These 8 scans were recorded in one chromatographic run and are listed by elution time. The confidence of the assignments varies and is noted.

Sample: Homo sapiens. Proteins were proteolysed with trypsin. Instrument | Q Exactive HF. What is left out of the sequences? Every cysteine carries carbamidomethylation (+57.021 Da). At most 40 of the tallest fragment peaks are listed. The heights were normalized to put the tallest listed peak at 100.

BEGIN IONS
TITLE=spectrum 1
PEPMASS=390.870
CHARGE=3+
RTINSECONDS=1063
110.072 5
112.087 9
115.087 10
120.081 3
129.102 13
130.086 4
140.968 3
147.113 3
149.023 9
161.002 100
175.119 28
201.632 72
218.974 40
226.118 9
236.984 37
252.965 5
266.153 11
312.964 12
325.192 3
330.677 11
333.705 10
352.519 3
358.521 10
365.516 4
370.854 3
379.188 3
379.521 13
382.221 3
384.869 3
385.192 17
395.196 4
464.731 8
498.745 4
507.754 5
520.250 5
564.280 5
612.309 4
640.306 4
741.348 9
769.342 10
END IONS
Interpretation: (+26)-AQREEEARR
Est. probability: 0.80
Alternatives: nothing close
Fragment assignments: 175.119 [y1]; 201.632 [y3^2]; 266.153 [y4^2]; 330.677 [y5^2]; 395.196 [y6^2]; 358.521 [y8^3]; 226.118 [b2]; 382.221 [b3]; 640.306 [b5]; 769.342 [b6]; 498.745 [b8^2]; 464.731 [y7-NH3^2]; 612.309 [a5]; 384.869 [precursor-H2O^3]; 385.192 [precursor-NH3^3]; 112.087 [Imm-R-NH3]

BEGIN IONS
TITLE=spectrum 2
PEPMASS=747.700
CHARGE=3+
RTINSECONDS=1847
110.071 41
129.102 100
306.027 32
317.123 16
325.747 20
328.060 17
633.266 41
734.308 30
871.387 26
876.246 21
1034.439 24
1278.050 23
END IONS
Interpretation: LKAHLM(ox)SQPLAYHTPDCNK picked at isotope +1
Est. probability: 0.45
Alternatives: LKAHLM(ox)SQ(deam)PLAYHTPDCNK [0.10]
Fragment assignments (first sequence): 633.266 [y5]; 734.308 [y6]; 871.387 [y7]; 1034.439 [y8]; 129.102 [y1-H2O]; 110.071 [Imm-H]

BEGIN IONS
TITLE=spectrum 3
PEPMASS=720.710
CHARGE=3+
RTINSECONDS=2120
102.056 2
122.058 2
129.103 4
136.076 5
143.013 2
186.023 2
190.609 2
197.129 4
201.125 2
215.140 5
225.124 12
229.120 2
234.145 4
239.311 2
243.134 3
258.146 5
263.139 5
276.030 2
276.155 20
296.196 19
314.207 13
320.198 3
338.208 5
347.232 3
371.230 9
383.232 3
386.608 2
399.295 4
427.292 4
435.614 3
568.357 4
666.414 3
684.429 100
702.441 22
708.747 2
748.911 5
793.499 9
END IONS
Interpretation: ELEYQANNQYIPKPKPAR picked at isotope +1
Est. probability: 0.35
Alternatives: ELEYQ(deam)ANNQYIPKPKPAR [0.10]; ELEYQANN(deam)QYIPKPKPAR [0.05]; ELEYQAN(deam)NQYIPKPKPAR [0.05]
Fragment assignments (first sequence): 568.357 [y5]; 793.499 [y7]; 748.911 [y13^2]; 243.134 [b2]; 225.124 [b2-H2O]; 102.056 [a1]; 215.140 [a2]; 136.076 [Imm-Y]

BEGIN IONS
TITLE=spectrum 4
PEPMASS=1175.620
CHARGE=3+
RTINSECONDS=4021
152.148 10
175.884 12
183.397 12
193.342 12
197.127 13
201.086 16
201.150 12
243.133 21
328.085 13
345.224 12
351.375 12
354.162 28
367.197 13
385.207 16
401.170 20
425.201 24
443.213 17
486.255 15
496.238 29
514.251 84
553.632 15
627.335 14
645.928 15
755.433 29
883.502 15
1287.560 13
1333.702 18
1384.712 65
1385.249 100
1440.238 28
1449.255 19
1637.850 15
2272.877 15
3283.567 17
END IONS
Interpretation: ELEAAIQPDTSLVSVMTVNN(deam)EIGVKQPIAEIGR picked at isotope +2
Est. probability: 0.30
Alternatives: ELEAAIQPDTSLVSVMTVN(deam)NEIGVKQPIAEIGR picked at isotope +2 [0.25]
Fragment assignments (first sequence): 345.224 [y3]; 755.433 [y7]; 883.502 [y8]; 243.133 [b2]; 443.213 [b4]; 514.251 [b5]; 627.335 [b6]; 1384.712 [b26^2]; 1440.238 [y27-NH3^2]; 354.162 [b3-H2O]; 425.201 [b4-H2O]; 496.238 [b5-H2O]; 1637.850 [b31-NH3^2]; 486.255 [a5]; 201.086 [EA internal]; 385.207 [LEAA internal]; 401.170 [PDTS internal]

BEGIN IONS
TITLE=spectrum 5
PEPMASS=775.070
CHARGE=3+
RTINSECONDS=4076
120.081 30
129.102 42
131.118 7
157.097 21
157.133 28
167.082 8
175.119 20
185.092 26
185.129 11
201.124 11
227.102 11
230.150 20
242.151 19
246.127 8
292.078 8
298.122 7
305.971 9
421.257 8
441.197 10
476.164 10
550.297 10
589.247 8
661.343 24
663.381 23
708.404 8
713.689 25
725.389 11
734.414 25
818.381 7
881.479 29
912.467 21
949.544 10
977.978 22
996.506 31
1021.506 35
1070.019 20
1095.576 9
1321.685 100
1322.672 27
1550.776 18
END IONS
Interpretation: IAPSMCITKPEVDFAVE(me)VFR
Est. probability: 0.50
Alternatives: nothing close
Fragment assignments: 175.119 [y1]; 421.257 [y3]; 663.381 [y5]; 734.414 [y6]; 881.479 [y7]; 996.506 [y8]; 1095.576 [y9]; 1321.685 [y11]; 661.343 [y11^2]; 725.389 [y12^2]; 912.467 [y15^2]; 977.978 [y16^2]; 1021.506 [y17^2]; 1070.019 [y18^2]; 713.689 [y18^3]; 185.129 [b2]; 157.133 [a2]; 157.097 [PS-CO internal]; 167.082 [PS-H2O internal]; 185.092 [PS internal]; 227.102 [PE internal]; 230.150 [TK internal]; 292.078 [MC internal]; 441.197 [PEVD internal]; 476.164 [PSMC internal]; 589.247 [PSMCI internal]; 120.081 [Imm-F]

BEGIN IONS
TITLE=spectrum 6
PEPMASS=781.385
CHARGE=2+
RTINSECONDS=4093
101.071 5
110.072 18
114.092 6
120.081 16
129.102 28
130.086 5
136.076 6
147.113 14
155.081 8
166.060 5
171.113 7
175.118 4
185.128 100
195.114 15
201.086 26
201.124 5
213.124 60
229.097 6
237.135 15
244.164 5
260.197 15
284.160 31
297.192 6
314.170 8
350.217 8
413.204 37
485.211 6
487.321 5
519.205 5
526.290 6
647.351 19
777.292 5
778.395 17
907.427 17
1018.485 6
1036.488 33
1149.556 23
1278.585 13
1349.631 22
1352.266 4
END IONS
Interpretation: (ac)-AVAEIEEMCNILK
Est. probability: 0.85
Alternatives: nothing close
Fragment assignments: 147.113 [y1]; 260.197 [y2]; 487.321 [y4]; 647.351 [y5]; 778.395 [y6]; 907.427 [y7]; 1036.488 [y8]; 1149.556 [y9]; 1278.585 [y10]; 1349.631 [y11]; 213.124 [b2]; 284.160 [b3]; 413.204 [b4]; 526.290 [b5]; 129.102 [y1-H2O]; 130.086 [y1-NH3]; 1018.485 [y8-H2O]; 195.114 [b2-H2O]; 185.128 [a2]; 171.113 [VA internal]; 201.086 [AE internal]; 314.170 [AEI internal]; 519.205 [MCNI internal]

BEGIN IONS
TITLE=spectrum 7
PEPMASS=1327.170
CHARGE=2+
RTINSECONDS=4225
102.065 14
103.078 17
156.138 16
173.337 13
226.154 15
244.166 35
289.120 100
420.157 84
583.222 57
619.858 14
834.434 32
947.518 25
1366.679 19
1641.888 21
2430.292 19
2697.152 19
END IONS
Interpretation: (+26)-DFMYVSQDPKDQLLLGPTYATPK
Est. probability: 0.40
Alternatives: nothing close
Fragment assignments: 244.166 [y2]; 834.434 [y8]; 947.518 [y9]; 289.120 [b2]; 420.157 [b3]; 583.222 [b4]; 226.154 [y2-H2O]

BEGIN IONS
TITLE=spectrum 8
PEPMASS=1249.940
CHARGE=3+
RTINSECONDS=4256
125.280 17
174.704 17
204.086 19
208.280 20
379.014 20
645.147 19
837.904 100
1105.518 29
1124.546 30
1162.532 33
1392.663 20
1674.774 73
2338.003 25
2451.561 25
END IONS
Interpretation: ASATGMIIM(ox)DGVEVPEENVLPGASSLGGPFGCLNNAR picked at isotope +1
Est. probability: 0.30
Alternatives: ASATGM(ox)IIMDGVEVPEENVLPGASSLGGPFGCLNNAR picked at isotope +1 [0.25]
Fragment assignments (first sequence): 1105.518 [y10]; 1162.532 [y11]; 1674.774 [y17]; 837.904 [y17^2]